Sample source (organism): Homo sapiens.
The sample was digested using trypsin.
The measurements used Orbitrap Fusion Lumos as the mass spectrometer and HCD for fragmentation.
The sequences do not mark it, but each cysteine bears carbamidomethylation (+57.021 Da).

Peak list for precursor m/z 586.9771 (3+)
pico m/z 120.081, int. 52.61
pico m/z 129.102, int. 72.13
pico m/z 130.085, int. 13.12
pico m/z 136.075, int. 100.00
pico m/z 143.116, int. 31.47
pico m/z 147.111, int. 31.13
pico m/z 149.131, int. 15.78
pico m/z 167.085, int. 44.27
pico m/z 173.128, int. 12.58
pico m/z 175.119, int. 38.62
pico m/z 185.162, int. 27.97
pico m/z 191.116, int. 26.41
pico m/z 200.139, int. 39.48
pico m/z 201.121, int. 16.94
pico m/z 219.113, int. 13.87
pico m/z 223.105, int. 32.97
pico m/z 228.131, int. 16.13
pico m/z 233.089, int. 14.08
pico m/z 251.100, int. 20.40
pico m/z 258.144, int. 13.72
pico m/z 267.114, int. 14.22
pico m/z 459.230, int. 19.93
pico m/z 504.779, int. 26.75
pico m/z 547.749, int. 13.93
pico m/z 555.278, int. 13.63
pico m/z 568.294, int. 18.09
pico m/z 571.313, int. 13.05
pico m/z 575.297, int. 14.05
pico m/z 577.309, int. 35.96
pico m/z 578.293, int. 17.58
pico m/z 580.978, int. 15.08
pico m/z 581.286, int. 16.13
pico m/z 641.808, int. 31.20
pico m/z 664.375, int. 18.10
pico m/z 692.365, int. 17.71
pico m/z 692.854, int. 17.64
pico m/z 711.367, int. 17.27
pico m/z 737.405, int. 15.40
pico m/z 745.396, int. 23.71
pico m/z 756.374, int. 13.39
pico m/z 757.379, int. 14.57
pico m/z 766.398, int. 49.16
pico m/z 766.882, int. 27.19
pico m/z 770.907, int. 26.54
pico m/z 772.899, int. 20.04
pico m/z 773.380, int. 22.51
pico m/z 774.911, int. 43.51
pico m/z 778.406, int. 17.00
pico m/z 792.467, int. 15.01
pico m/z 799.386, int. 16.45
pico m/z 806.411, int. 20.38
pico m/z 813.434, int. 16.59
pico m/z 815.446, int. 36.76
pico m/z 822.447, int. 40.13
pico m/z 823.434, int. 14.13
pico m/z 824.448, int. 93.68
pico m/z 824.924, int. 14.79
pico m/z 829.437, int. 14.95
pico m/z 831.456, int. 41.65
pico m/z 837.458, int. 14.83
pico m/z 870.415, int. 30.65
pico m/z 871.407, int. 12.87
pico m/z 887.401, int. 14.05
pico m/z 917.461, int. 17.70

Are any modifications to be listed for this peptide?
No reportable modification.

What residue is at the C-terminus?
Arginine (R).

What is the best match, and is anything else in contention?
NLFTKTHPQWYPAR, probable, 90%

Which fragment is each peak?
mz,ion
120.081,imm F
136.075,imm Y
175.119,y1
200.139,a2
228.131,b2
459.230,y7++
578.293,y9++
580.978,precursor-H2O+++
692.365,y5
692.854,y11++
757.379,b12++
766.398,y12++
824.448,b7-H2O
917.461,y7

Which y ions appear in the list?
y1, y5, y7, y9, y11 and y12.

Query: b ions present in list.
b2 and b12.

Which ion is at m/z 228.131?
That peak, m/z 228.131, is b2: the first 2 residues (NL), charge 1+.